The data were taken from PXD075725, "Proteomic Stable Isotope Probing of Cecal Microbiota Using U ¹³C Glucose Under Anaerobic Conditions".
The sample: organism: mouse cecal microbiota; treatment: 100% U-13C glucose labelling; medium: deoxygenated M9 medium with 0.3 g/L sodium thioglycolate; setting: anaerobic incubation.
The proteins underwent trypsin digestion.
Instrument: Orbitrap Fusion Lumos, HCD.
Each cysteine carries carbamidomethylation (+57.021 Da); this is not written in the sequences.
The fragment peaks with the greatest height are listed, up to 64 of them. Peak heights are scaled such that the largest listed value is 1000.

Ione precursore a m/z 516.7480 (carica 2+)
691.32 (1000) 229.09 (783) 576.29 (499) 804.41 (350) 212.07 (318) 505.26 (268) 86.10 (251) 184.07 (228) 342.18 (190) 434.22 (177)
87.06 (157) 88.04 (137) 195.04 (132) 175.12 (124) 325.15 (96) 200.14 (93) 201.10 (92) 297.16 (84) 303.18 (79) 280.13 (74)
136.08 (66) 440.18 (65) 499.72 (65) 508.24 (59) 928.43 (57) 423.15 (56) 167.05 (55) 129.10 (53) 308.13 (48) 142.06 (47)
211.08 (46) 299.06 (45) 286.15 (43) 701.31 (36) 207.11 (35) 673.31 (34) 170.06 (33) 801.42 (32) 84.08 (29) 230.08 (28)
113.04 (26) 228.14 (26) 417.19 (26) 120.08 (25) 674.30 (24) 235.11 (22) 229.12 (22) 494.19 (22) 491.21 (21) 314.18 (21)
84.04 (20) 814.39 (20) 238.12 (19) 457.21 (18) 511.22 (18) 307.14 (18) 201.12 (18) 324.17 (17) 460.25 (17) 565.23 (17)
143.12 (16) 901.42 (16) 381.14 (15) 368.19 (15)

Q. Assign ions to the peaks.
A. y(1) at 175.12; y(2) at 303.18; y(3) at 434.22; y(4) at 505.26; y(5) at 576.29; y(6) at 691.32; y(7) at 804.41; b(2) at 229.09; b(3) at 342.18; b(4) at 457.21; y(2)-NH3 at 286.15; y(3)-NH3 at 417.19; y(6)-H2O at 673.31; y(6)-NH3 at 674.30; y(8)-NH3 at 901.42; b(2)-H2O at 211.08; b(2)-NH3 at 212.07; b(3)-H2O at 324.17; b(3)-NH3 at 325.15; b(4)-NH3 at 440.18; b(5)-NH3 at 511.22; a(1) at 87.06; a(2) at 201.10; a(3) at 314.18; p-NH3++ at 508.24; NI-CO internal at 200.14; ID-CO internal at 201.12; NI internal at 228.14; ID internal at 229.12; imm Q-NH3 at 84.04; imm L/I at 86.10; imm D at 88.04

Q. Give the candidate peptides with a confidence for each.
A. NNIDAAMQR 99%